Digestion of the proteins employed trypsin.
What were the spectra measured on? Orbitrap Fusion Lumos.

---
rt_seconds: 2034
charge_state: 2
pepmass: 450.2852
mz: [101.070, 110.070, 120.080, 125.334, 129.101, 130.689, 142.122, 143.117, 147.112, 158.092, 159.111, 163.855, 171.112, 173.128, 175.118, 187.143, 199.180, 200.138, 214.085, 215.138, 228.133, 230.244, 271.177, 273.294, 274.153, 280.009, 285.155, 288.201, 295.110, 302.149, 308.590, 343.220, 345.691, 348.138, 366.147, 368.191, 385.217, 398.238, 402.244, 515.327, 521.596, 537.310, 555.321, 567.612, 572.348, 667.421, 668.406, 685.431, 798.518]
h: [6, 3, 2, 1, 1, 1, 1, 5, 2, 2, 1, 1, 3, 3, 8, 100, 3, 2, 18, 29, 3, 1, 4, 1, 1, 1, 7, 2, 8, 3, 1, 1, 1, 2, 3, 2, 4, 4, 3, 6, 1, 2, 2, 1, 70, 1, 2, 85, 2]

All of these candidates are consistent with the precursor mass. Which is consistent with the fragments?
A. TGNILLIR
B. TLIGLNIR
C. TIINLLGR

Option B, TLIGLNIR. Matching the b and y ions to the spectrum gives 3 for A, 9 for B and 6 for C.

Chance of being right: 99%
Fragment matches:
mz,ion
143.117,int. IG-CO
158.092,y1-NH3
171.112,int. IG
175.118,y1
187.143,a2
200.138,int. LN-CO
215.138,b2
228.133,int. LN
271.177,y2-NH3
285.155,int. GLN
288.201,y2
343.220,y6^2
385.217,y3-NH3
398.238,int. IGLN
402.244,y3
515.327,y4
555.321,y5-NH3
572.348,y5
668.406,y6-NH3
685.431,y6
798.518,y7